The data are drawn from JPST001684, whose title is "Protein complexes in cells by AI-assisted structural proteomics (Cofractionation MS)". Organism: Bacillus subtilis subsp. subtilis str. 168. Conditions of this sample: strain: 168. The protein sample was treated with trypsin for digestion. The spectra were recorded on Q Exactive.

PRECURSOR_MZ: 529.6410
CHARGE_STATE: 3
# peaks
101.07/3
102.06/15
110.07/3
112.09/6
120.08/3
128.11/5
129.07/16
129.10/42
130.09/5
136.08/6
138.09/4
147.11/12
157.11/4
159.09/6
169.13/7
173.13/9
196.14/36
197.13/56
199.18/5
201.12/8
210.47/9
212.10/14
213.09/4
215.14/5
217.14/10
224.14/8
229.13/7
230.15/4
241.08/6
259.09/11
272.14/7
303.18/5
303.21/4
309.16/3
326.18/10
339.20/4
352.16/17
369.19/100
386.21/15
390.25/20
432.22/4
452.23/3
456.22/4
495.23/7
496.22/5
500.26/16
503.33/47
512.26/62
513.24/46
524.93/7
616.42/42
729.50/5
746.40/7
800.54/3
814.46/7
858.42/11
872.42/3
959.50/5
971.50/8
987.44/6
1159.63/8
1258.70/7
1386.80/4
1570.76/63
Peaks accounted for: 303.21 y2, 390.25 y3, 503.33 y4, 616.42 y5, 729.50 y6, 800.54 y7, 1159.63 y10, 1258.70 y11, 1386.80 y12, 201.12 b2, 858.42 b8, 971.50 b9, 157.11 y1-H2O, 173.13 a2, 102.06 Imm-E, 112.09 Imm-R-NH3
Best candidate: VTKVEDDALILSKR
Reliability: 99%
PTMs: none
Elemental formula: C69H123N19O23
Monoisotopic mass: 1585.9039 Da
Error: -1.7 ppm
Matched intensity: 23%
Bond coverage: 9 of 13
Source protein: Small ribosomal subunit protein bS1 homolog (ypfD, P38494)
Precursor neutral mass: 1585.901 Da
Residues the ladder does not order: V1-T2, E5-D7, K13-R14